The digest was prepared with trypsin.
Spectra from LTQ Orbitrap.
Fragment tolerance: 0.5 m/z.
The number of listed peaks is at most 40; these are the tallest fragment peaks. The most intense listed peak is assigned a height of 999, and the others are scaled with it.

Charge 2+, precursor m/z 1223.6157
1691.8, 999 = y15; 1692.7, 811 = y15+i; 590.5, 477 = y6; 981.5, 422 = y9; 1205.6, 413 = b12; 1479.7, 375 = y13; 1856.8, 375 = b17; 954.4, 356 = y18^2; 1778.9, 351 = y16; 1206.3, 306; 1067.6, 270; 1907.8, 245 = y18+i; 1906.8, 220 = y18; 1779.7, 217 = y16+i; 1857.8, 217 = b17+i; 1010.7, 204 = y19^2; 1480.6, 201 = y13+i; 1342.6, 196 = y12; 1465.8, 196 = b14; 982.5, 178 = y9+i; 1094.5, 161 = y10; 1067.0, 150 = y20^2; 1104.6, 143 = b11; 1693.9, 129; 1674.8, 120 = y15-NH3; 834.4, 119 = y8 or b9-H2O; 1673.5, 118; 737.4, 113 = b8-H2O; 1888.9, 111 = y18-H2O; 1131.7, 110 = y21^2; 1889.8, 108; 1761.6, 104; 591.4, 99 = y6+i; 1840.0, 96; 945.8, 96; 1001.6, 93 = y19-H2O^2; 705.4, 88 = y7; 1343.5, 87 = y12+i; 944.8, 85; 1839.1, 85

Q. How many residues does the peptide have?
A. Length: 23 residues.

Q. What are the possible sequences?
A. ALELIGASPDHTFIFEDSASGIR (secure, 99%)

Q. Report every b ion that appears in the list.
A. b11, b12, b14 and b17.